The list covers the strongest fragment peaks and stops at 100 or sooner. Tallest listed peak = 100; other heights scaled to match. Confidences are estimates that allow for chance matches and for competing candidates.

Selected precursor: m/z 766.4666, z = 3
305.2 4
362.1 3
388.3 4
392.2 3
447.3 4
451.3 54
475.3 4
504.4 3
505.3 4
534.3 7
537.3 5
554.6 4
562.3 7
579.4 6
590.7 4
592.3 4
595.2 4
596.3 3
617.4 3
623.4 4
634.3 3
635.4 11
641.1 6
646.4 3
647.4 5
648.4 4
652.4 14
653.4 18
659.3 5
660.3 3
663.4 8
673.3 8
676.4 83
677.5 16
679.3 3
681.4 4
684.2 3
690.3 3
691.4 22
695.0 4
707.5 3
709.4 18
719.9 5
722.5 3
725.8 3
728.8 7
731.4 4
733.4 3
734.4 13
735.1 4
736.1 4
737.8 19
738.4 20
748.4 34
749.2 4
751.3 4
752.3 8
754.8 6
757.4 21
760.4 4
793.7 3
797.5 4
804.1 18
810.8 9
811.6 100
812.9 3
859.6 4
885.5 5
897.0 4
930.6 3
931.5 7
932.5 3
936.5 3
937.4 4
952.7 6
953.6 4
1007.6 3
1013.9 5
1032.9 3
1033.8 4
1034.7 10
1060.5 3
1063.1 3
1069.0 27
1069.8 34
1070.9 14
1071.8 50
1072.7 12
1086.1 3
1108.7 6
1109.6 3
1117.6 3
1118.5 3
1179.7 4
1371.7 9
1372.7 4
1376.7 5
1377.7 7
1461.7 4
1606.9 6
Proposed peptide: (tmtpro)-SLSVPAASTAK(tmtpro)PPPLPR, 0.99
Modifications: a TMTpro tag on the N-terminus and a TMTpro tag on K11
Molecular formula: C92[13C]14H179N23[15N]4O28
Bonds covered: 11 of 16
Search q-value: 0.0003
Stretches of unproven order: P5-A6, P13-R17
Fragment annotation:
811.6  b11^2
676.4  y6
691.4  b4
804.1  y13^2
677.5  y6 13C
673.3  b4-18
641.1  y9^2
1606.9  y13
1108.7  y7
579.4  y5
505.3  b2
592.3  b3
897.0  y15^2
1179.7  y8
859.6  b6
930.6  b7
1109.6  y7 13C
392.2  b1
1118.5  b9

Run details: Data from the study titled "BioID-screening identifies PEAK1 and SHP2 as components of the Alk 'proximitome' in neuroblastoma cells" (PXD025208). The sample comes from Homo sapiens. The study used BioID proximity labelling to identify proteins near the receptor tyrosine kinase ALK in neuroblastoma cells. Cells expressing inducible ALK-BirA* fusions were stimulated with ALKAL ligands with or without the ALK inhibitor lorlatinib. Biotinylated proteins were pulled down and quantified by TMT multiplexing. Streptavidin pull-down of biotinylated proteins, on-bead LysC/trypsin digestion, TMTpro 16-plex labelling, high-pH reversed-phase fractionation into 5 fractions; nanoLC C18 on Orbitrap Fusion Lumos, SPS-MS3 reporter quantitation. Sample details: strain: neuroblastoma cell line expressing inducible ALK-BirA*; material: cells; extract: streptavidin pull-down of biotinylated proteins. The enzyme used for digestion was trypsin. Setup: Orbitrap Fusion Lumos, CID. MS2 resolution: low (0.5 m/z tolerance).